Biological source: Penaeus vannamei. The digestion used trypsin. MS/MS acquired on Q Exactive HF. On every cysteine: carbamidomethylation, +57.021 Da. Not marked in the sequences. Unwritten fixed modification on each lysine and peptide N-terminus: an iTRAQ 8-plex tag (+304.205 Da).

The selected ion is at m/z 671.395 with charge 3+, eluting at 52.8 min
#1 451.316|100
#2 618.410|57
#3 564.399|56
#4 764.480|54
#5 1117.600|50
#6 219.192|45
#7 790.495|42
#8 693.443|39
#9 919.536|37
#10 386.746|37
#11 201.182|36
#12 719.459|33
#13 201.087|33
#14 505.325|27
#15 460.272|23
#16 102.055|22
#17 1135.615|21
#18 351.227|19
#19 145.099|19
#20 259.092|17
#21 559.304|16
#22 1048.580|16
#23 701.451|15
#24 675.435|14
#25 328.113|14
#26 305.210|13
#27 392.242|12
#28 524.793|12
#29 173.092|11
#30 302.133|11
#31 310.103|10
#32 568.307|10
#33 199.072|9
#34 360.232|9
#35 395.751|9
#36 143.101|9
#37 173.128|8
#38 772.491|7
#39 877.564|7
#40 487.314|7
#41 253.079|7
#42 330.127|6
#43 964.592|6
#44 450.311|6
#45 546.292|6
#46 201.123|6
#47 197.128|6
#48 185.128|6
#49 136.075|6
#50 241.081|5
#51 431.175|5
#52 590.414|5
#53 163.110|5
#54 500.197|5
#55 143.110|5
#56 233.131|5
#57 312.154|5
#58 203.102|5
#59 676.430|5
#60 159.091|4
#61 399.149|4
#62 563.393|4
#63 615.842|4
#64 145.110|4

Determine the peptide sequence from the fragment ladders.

From precursor m/z 671.395 and charge 3+, the neutral mass comes to 2011.163 Da.

We read the y series from the C-terminus, starting from water plus a proton (19.018):
y1 451.316: +432.298 = K(+304.21)
y2 564.399: +113.083 = L/I
y3 693.443: +129.044 = E
y4 764.480: +71.037 = A
y5 877.564: +113.084 = L/I
y6 964.592: +87.028 = S
Last y ion to whole peptide (MH+): 1047.58 = an unassigned stretch

b ions, from the N-terminus, starting at a proton (1.007):
b1 392.242: +391.235 = S with the terminal +304.21
b2 505.325: +113.083 = L/I
b3 618.410: +113.085 = L/I
b4 719.459: +101.049 = T
b5 790.495: +71.036 = A
b6 919.536: +129.041 = E
b7 1048.580: +129.044 = E
b8 1135.615: +87.035 = S

The peptide matched here is SLITAEESLAELK; its mass is calculated as 2011.166 Da. Note that the steps do not separate L from I.

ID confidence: 99%
Peak labels:
  451.316 y1+
  564.399 y2+
  693.443 y3+
  764.480 y4+
  877.564 y5+
  964.592 y6+
  392.242 b1+
  505.325 b2+
  618.410 b3+
  719.459 b4+
  790.495 b5+
  919.536 b6+
  1048.580 b7+
  1135.615 b8+
  675.435 y3-H2O+
  487.314 b2-H2O+
  701.451 b4-H2O+
  772.491 b5-H2O+
  1117.600 b8-H2O+
  590.414 a3+
  173.092 internal TA
  173.128 internal SL-CO
  185.128 internal LA
  201.087 internal AE
  201.123 internal SL
  241.081 internal EE-H2O
  259.092 internal EE
  302.133 internal TAE
  330.127 internal AEE
  431.175 internal TAEE
  102.055 Imm-E
  305.210 cleaved tag